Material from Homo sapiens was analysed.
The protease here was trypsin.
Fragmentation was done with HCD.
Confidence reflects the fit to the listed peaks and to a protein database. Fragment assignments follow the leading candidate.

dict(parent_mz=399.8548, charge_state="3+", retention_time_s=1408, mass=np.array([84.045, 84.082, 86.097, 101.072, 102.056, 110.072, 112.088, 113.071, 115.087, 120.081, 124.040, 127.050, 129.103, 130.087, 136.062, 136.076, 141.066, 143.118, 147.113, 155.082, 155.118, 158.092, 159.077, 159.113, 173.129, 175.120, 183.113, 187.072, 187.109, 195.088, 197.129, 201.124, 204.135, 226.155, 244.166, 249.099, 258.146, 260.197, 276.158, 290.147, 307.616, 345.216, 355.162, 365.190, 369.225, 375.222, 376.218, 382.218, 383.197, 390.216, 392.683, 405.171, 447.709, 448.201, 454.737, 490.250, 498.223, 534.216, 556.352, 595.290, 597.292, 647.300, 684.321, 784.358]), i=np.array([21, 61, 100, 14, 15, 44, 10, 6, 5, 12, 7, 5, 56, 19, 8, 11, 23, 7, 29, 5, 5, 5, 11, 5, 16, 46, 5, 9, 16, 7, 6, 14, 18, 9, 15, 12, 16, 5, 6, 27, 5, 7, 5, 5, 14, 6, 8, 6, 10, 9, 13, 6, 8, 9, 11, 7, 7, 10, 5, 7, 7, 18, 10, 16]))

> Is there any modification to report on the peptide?
Modifications to report: none.

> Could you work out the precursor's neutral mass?
A neutral mass of 1196.543 Da follows from (m/z − 1.00728) × 3.

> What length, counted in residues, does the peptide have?
A total of 10 residues.

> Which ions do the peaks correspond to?
175.120  y1+
290.147  y2+
405.171  y3+
534.216  y4+
647.300  y5+
784.358  y6+
392.683  y6++
187.072  b2+
158.092  y1-NH3+
447.709  y7-H2O++
448.201  y7-NH3++
159.077  a2+
258.146  a3+
84.045  imm E-H2O
86.097  imm L/I
101.072  imm Q
102.056  imm E
110.072  imm H
112.088  imm R-NH3

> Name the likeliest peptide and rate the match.
#1 ADVQHLEDDR, probability 99%

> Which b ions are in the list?
b2.

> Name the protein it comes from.
Centrosomal protein of 55 kDa (CEP55, Q53EZ4), residues 289 to 298.

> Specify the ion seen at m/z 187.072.
What appears at m/z 187.072 is b2+, namely the first 2 residues (AD), charge 1+.

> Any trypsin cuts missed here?
There are none.